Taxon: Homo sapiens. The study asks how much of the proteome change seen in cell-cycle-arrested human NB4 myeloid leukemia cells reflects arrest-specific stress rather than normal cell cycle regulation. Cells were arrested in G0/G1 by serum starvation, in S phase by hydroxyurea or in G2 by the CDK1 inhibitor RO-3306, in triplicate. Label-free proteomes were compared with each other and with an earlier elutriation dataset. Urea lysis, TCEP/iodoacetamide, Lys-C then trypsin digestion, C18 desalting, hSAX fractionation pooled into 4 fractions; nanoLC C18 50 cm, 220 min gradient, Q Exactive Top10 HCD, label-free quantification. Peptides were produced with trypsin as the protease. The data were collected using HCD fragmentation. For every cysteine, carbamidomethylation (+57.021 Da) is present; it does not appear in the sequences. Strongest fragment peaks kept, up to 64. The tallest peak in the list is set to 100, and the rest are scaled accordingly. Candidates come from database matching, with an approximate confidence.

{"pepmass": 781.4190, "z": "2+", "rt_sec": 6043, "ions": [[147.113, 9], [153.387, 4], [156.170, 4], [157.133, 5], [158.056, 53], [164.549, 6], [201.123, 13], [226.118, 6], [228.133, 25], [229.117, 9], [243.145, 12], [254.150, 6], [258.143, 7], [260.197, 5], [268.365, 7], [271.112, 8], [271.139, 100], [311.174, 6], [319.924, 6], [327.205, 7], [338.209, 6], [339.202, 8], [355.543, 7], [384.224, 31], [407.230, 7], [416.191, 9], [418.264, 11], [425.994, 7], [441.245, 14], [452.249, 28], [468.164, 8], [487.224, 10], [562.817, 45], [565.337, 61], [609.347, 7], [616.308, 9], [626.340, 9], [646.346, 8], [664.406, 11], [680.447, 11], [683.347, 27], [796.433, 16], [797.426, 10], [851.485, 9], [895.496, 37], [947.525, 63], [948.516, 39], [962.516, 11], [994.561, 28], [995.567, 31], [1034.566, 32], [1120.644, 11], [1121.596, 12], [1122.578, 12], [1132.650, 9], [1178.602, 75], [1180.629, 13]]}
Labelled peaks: 147.113 = y1+, 158.056 = b1+, 243.145 = a2+, 258.143 = IGS internal, 260.197 = y2+, 271.139 = b2+, 384.224 = b3+, 418.264 = y4+, 441.245 = b4+, 565.337 = y5+, 646.346 = y13++, 947.525 = y9+, 1034.566 = y10+, 1121.596 = y11+, 1178.602 = y12+
Proposed peptide: [Carbamyl]-NIIGSSPVADFSAIK (high, 90%)
Formula: C69H112N18O23; Monoisotopic mass: 1560.8148 Da; Share of listed intensity explained: 47%; Backbone bonds with an ion: 10 of 14; From protein: Epidermal growth factor receptor substrate 15 (EPS15, P42566); Location: 319-333; Organism: Homo sapiens; Observed mass: 1560.823 Da; Residues whose order the peaks leave open: P7-D10, S12-A13